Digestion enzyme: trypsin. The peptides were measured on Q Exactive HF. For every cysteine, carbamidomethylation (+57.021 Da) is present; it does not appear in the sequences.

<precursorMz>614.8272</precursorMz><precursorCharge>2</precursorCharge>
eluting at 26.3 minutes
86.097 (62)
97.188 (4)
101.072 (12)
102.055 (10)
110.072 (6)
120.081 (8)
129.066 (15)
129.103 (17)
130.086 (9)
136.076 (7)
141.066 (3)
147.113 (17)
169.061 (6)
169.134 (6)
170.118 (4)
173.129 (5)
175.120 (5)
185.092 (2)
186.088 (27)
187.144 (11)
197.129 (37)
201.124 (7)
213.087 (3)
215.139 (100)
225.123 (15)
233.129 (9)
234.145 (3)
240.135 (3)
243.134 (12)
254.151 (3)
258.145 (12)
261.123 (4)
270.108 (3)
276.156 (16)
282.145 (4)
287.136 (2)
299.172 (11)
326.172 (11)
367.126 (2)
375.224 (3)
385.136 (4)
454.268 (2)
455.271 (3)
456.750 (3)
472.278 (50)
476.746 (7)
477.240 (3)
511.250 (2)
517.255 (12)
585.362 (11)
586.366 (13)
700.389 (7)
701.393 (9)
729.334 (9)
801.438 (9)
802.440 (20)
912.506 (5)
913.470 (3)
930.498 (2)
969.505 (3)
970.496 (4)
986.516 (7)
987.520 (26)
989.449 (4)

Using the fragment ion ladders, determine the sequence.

Precursor m/z 614.8272 at 2+ works out to 1227.640 Da neutral mass.

y-ion series, C-terminus onward, starting at 19.018 (water plus a proton):
y1 147.113: +128.095 = K
y2 276.156: +129.043 = E
y3 375.224: +99.068 = V
y4 472.278: +97.054 = P
y5 585.362: +113.084 = L/I
y6 700.389: +115.027 = D
y7 801.438: +101.049 = T
y9 986.516: +185.078 = tentatively A + N, or G + Q, order unknown
Final y -> MH+: 242.13 = tentatively E + L/I, or K + N, order unknown

From these steps alone: <242.13><185.078>TDLPVEK. L = Leu or Ile.

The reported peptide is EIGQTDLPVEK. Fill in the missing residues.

Gap 242.13 -> EI (242.127)
Gap 185.078 -> GQ (185.080)
Calculated mass 1227.635 Da; observed 1227.640 Da.

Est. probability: 99%
Fragment ions:
215.139 → a2
86.097 → L/I immonium
472.278 → y4
197.129 → internal PV
186.088 → internal GQ
147.113 → y1
129.103 → y1-H2O
276.156 → y2
225.123 → b2-H2O
101.072 → Q immonium
243.134 → b2
258.145 → y2-H2O
326.172 → internal DLP
585.362 → y5
299.172 → internal IGQ
102.055 → a1
801.438 → y7
130.086 → y1-NH3
986.516 → y9
700.389 → y6
169.134 → internal PV-CO
282.145 → b3-H2O
375.224 → y3
454.268 → y4-H2O
287.136 → internal GQT
511.250 → b5-H2O